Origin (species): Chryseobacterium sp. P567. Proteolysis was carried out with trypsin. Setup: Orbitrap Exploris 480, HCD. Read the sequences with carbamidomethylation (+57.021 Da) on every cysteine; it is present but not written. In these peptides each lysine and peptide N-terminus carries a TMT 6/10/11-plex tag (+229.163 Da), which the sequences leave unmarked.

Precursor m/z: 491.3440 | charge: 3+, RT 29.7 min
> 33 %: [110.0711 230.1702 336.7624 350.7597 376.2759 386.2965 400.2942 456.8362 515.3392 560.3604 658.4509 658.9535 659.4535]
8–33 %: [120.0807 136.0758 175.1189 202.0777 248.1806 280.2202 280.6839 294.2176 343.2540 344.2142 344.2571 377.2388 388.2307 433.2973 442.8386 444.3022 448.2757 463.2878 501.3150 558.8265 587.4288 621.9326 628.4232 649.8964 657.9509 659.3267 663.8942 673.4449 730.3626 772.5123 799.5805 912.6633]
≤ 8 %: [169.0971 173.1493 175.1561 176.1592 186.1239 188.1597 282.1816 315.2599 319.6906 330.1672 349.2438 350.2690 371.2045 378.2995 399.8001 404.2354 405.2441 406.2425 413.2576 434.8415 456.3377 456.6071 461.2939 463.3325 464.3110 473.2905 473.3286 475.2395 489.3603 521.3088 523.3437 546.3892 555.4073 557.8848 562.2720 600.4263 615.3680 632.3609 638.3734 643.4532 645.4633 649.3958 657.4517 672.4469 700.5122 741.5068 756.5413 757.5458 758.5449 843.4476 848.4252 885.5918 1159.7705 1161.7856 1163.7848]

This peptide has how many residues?
It has 7 residues.

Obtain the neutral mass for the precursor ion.
M = (m/z − 1.00728) × 3 = 1471.010 Da.

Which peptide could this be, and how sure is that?
KIVLPSK (good, 90%)

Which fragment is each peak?
230.17 intact tag; 280.68 y3++; 294.22 b1++; 350.76 b2++; 376.28 y1; 400.29 b3++; 456.84 b4++; 560.36 y3; 587.43 b1; 673.44 y4; 700.51 b2; 772.51 y5; 799.58 b3; 885.59 y6; 912.66 b4

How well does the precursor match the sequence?
The m/z calculates to 491.3442, so the error is -0.3 ppm.

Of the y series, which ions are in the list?
y1, y3, y4, y5 and y6.

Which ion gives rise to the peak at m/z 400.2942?
At m/z 400.2942: b3++, corresponding to the first 3 residues (KIV), charge 2+.